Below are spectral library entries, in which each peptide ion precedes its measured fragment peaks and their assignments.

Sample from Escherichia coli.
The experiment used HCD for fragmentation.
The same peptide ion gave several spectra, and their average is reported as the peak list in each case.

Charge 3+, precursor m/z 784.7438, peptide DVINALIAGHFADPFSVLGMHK
110.072 159 "immonium H" | 120.081 133 "immonium F" | 129.102 169 "y1-H2O"
136.076 66 | 173.128 70 | 175.119 186
183.113 79 | 186.087 73 "NA internal" | 187.108 999 "a2"
197.129 76 | 201.123 145 | 215.102 638 "b2"
215.139 67 | 217.134 76 "PF-CO internal" | 226.118 72
228.134 204 "IN internal" | 229.117 147 | 242.150 127 "IAG internal"
244.129 163 | 245.128 200 "PF internal" | 284.170 157 "y2"
328.186 143 "b3" | 357.213 71 "SVLG internal" | 358.212 436
429.250 172 | 441.285 232 | 442.231 68 "b4"
472.235 153 "y4" | 486.308 283 | 513.266 213 "b5"
556.313 69 | 557.255 192 | 584.308 138
585.315 193 "y5" | 599.254 82 | 601.335 532 "PFSVLG internal"
656.321 163 | 684.381 72 "y6" | 685.440 88
742.442 542 | 743.460 168 | 757.460 280
767.446 113 | 771.418 158 "y7" | 771.878 78 "y14++"
807.399 198 "y15++" | 813.495 602 | 825.427 93
863.939 215 "y16++" | 912.564 664 | 920.482 236 "y17++"
956.001 158 "y18++" | 1004.519 77 | 1010.503 98
1013.020 338 "y19++" | 1015.539 557 "y9" | 1068.653 269
1069.604 157 | 1070.062 182 | 1130.567 126 "y10"
1197.694 145 | 1201.601 149 "y11" | 1348.671 177 "y12"
1613.790 74 "y15"
Assignment confidence: high, 99%

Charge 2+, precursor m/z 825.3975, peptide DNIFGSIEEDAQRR
120.081 135 "immonium F" | 129.102 121 | 136.076 100
147.113 51 | 155.082 125 | 175.120 326 "y1"
183.149 67 | 197.129 62 | 200.139 56 "NI-CO internal"
201.123 58 "SI internal" | 202.083 133 "a2" | 206.339 59
211.144 75 | 212.103 72 | 215.139 57
226.119 71 | 228.135 53 "NI internal" | 229.155 826
230.078 598 "b2" | 230.115 67 | 244.130 193
263.139 86 | 314.171 105 | 315.167 104 "a3"
343.161 252 "b3" | 490.232 59 "b4" | 513.289 56 "y4-NH3"
530.314 425 "y4" | 552.277 66 "y9++" | 580.786 69 "y10++"
628.318 50 "y5-NH3" | 645.341 82 "y5" | 654.321 151 "y11++"
710.862 79 "y12++" | 751.365 99 | 757.362 55 "y6-NH3"
759.372 91 "y13-NH3++" | 767.885 999 "y13++" | 774.385 62 "y6"
808.376 64 | 816.396 256 "precursor-H2O++" | 816.890 366 "precursor-NH3++"
886.400 107 "y7-NH3" | 999.484 63 "y8-NH3" | 1143.541 194 "y10-NH3"
1160.565 76 "y10" | 1290.607 157 "y11-NH3" | 1307.637 64 "y11"
1475.672 66 "b13" | 1493.684 59
Assignment confidence: high, 99%

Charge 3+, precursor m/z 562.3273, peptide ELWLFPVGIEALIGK
116.071 182 | 118.087 167 | 120.081 663 "immonium F"
129.102 147 "y1-H2O" | 143.118 263 | 147.113 99 "y1"
159.092 804 "immonium W" | 169.134 432 "PV-CO internal" | 171.149 324
186.124 90 "y2-H2O" | 187.087 182 | 197.129 342 "PV internal"
199.108 248 | 199.144 157 | 201.087 109 "EA internal"
204.135 448 "y2" | 215.139 402 "a2" | 217.134 103 "FP-CO internal"
225.123 78 "b2-H2O" | 227.103 510 | 229.118 102
229.155 299 | 233.165 94 | 243.133 158 "b2"
244.130 107 | 245.130 111 "FP internal" | 254.150 112 "PVG internal"
272.176 185 | 292.165 109 | 317.219 370 "y3"
326.171 119 | 342.181 128 | 344.182 541
371.193 249 "GIEA internal" | 383.204 81 | 390.203 113
411.203 465 "b3-H2O" | 429.215 344 "b3" | 430.302 133 "y4"
455.268 208 | 456.279 105 | 472.295 79
488.178 86 | 496.284 142 "PVGIE internal" | 498.809 183 "y10++"
501.340 276 "y5" | 524.289 265 "b4-H2O" | 542.298 272 "b4"
555.330 76 | 566.298 74 | 567.312 74 "PVGIEA internal"
576.281 91 | 583.325 999 | 612.371 99 "y6-H2O"
630.383 495 "y6" | 661.371 103 "a5" | 682.392 125
689.366 230 "b5" | 781.456 172 | 800.489 755 "y8"
809.420 307 | 899.558 150 "y9" | 926.499 236
996.609 135 "y10"
Assignment confidence: high, 99%

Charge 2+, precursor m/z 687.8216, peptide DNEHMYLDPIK
129.102 560 "y1-H2O" | 130.086 488 "y1-NH3" | 136.076 384 "immonium Y"
147.113 975 "y1" | 173.128 405 | 175.119 144
183.149 432 "PI-CO internal" | 184.072 36 | 185.056 59
201.123 153 "LD-CO internal" | 202.082 223 "a2" | 211.144 221 "PI internal"
212.066 35 "b2-H2O" | 213.050 36 "b2-NH3" | 218.150 179
227.175 65 | 229.118 48 "LD internal" | 230.077 159 "b2"
242.186 54 "y2-H2O" | 249.098 57 "EH-H2O internal" | 260.197 358 "y2"
265.118 56 | 267.110 103 "EH internal" | 269.107 92 "HM internal"
297.155 158 | 315.167 733 | 357.069 106
357.249 999 "y3" | 360.030 137 | 361.027 141
373.281 226 | 410.239 79 | 411.225 77
428.250 518 | 468.182 142 "a4" | 472.276 93 "y4"
479.152 60 "b4-NH3" | 496.179 402 "b4" | 508.764 83 "y8++"
599.223 77 "a5" | 627.218 341 "b5" | 660.279 199
670.424 76 | 748.421 144 "y6" | 790.285 216 "b6"
879.463 204 "y7" | 903.362 144 "b7" | 1001.371 70 "b8-NH3"
1016.521 92 "y8" | 1018.389 486 "b8"
Assignment confidence: high, 99%

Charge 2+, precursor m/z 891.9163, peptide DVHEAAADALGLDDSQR
129.102 172 | 130.086 80 | 136.076 159
147.113 132 | 158.092 57 "y1-NH3" | 175.119 367 "y1"
187.108 91 "a2" | 201.124 64 | 237.135 95 "VH internal"
239.114 128 "HE-CO internal" | 249.097 178 "HE-H2O internal" | 265.130 68
267.109 376 "HE internal" | 303.178 71 "y2" | 320.135 110 "HEA-H2O internal"
334.151 263 "b3-H2O" | 338.146 122 "HEA internal" | 352.162 999 "b3"
366.178 71 "VHE internal" | 390.210 441 "y3" | 394.172 80
409.183 78 "HEAA internal" | 453.210 117 "a4" | 465.209 45
481.204 653 "b4" | 505.236 352 "y4" | 552.241 467 "b5"
620.264 105 "y5" | 623.279 308 "b6" | 694.316 139 "b7"
733.350 75 "y6" | 784.870 227 "y15++" | 790.369 380 "y7"
809.343 148 "b8" | 880.381 134 "b9" | 903.453 204 "y8"
974.491 525 "y9" | 1089.518 320 "y10" | 1160.554 468 "y11"
1231.593 514 "y12" | 1302.629 668 "y13" | 1413.662 73 "y14-H2O"
1431.672 438 "y14"
Assignment confidence: high, 99%